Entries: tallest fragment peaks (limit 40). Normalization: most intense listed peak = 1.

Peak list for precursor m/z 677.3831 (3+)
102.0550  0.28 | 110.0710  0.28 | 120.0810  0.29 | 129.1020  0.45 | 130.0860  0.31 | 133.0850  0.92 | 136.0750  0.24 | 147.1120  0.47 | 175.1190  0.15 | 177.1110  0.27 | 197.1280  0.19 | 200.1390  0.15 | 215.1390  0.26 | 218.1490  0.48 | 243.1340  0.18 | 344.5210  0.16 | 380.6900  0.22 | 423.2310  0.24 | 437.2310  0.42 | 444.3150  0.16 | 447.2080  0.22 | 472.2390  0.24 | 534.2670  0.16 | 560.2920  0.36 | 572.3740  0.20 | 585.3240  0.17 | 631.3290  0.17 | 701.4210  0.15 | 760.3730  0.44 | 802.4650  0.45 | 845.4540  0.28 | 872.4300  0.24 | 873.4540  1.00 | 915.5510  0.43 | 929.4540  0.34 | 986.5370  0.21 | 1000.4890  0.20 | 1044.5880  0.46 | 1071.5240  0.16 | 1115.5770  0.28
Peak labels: y1 +K (147.1120) | y2 +A (218.1490) | y4 +LI (444.3150) | y5 +Q (572.3740) | y6 +E (701.4210) | y7 +T (802.4650) | y8 +L (915.5510) | y9 +E (1044.5880) | b4 (447.2080) | b5 +I (560.2920) | b6 +A (631.3290) | b7 +E (760.3730) | b7(2+) (380.6900) | b8 +I (873.4540) | b8(2+) (437.2310) | b9 +I (986.5370) | b10 +E (1115.5770) | y1-H2O (129.1020) | y1-NH3 (130.0860) | y2-H2O (200.1390) | a8 (845.4540) | internal LT-H2O (197.1280) | internal LT (215.1390) | internal EI (243.1340) | internal LTEQ (472.2390) | E immonium (102.0550) | H immonium (110.0710)
Candidates, best first:
- ATHHIAEIIELTEQLIAK, secure, 99%
PTMs: none
Theoretical neutral mass: 2029.1208 Da
Share of listed intensity explained: 71%
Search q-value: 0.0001
Protein: Cysteine--tRNA ligase (cysS, Q8XCT9)
Protein positions: 114-131

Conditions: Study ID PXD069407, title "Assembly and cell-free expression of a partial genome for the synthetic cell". Conditions of this sample: material: cell-free expression reaction (PURE system); time: 16 h at 37 °C; extract: tryptic digest. The digesting enzyme was trypsin. The instrument was Q Exactive.